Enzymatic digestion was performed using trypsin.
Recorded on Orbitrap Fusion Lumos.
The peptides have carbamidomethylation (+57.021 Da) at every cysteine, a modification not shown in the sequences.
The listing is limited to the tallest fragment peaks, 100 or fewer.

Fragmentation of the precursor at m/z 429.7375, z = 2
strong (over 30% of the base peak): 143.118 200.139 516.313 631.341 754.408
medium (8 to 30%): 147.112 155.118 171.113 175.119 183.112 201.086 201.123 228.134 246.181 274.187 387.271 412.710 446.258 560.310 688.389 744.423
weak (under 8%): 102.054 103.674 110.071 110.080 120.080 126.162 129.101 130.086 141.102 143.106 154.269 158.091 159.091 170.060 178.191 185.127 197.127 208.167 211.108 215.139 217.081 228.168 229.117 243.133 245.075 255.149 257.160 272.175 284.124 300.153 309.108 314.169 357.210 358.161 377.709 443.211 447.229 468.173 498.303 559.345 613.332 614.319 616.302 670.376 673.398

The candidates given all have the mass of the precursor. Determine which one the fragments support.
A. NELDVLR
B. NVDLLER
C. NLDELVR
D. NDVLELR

Choice C (NLDELVR). b and y ions that find a matching peak: 3 for A, 2 for B, 7 for C and 2 for D.

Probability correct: 0.99
Identified fragments:
102.054	E immonium
158.091	y1-NH3
175.119	y1
200.139	a2
201.123	internal-LD-CO
211.108	b2-NH3
215.139	internal-EL-CO
217.081	internal-DE-CO
228.134	b2
229.117	internal-LD
243.133	internal-EL
245.075	internal-DE
257.160	y2-NH3
274.187	y2
358.161	internal-LDE
387.271	y3
498.303	y4-H2O
516.313	y4
613.332	y5-H2O
614.319	y5-NH3
631.341	y5
744.423	y6